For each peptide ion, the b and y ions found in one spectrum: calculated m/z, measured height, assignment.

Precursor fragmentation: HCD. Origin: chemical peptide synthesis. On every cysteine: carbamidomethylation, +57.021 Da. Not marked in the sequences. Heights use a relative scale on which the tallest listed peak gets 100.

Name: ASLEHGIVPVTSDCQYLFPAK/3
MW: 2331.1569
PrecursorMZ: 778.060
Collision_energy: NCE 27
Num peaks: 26
147.1128 21 y1
159.0764 5 b2
218.1499 10 y2
272.1605 5 b3
315.2027 100 y3
452.7480 32 b9²⁺
462.2711 47 y4
502.2822 7 b10²⁺
513.7575 6 y8²⁺
538.2620 7 b5
552.8060 12 b11²⁺
575.3552 13 y5
665.3108 8 y11²⁺
708.3675 24 b7
738.4185 15 y6
763.3714 24 y13²⁺
797.8801 8 b15²⁺
807.4359 90 b8
866.4771 15 y7
879.4118 18 b16²⁺
1003.5571 25 b10
1026.5077 14 y8
1104.6047 13 b11
1141.5347 12 y9
1228.5667 16 y10
1329.6144 26 y11

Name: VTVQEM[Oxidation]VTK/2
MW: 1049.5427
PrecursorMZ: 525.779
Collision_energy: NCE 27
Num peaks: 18
147.1128 7 y1
201.1234 55 b2
248.1605 8 y2
300.1918 1 b3
347.2289 3 y3
376.1864 6 y6²⁺
425.7206 38 y7²⁺
428.2504 3 b4
476.2444 16 y8²⁺
494.2643 8 y4
557.2930 1 b5
623.3069 33 y5
704.3284 3 b6
751.3655 78 y6
803.3968 2 b7
850.4339 100 y7
904.4445 1 b8
951.4816 42 y8

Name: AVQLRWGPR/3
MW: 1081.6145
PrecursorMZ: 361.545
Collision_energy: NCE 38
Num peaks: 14
136.5895 1 y2²⁺
171.1128 19 b2
175.1190 61 y1
258.1399 1 y4²⁺
272.1717 23 y2
299.1714 5 b3
329.1932 79 y3
336.1904 12 y5²⁺
392.7325 39 y6²⁺
456.7617 100 y7²⁺
506.2960 31 y8²⁺
515.2725 89 y4
671.3736 2 y5
784.4576 1 y6

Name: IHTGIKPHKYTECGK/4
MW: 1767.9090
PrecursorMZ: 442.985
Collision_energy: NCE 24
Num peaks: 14
147.1128 5 y1
204.1343 5 y2
251.1503 23 b2
364.1649 10 y3
373.8466 25 y9³⁺
409.2194 6 b4
473.2467 10 y12³⁺
506.9293 100 y13³⁺
511.7398 12 y8²⁺
522.3035 9 b5
552.6156 63 y14³⁺
560.2662 45 y9²⁺
594.2552 8 y5
757.3185 9 y6

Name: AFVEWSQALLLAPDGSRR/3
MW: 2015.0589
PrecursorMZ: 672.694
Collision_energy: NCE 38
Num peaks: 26
175.1190 46 y1
219.1128 100 b2
238.1404 8 y4²⁺
318.1812 21 b3
331.2201 1 y2
344.1803 9 y6²⁺
379.6988 8 y7²⁺
436.2408 9 y8²⁺
447.2238 5 b4
475.2736 58 y4
492.7829 9 y9²⁺
549.3250 14 y10²⁺
584.8435 16 y11²⁺
648.8727 19 y12²⁺
687.3533 15 y6
692.3888 60 y13²⁺
758.3904 14 y7
785.4285 78 y14²⁺
849.9497 51 y15²⁺
871.4744 9 y8
899.4839 36 y16²⁺
921.4809 1 b17²⁺
973.0181 1 y17²⁺
984.5585 6 y9
1097.6426 3 y10
1168.6797 2 y11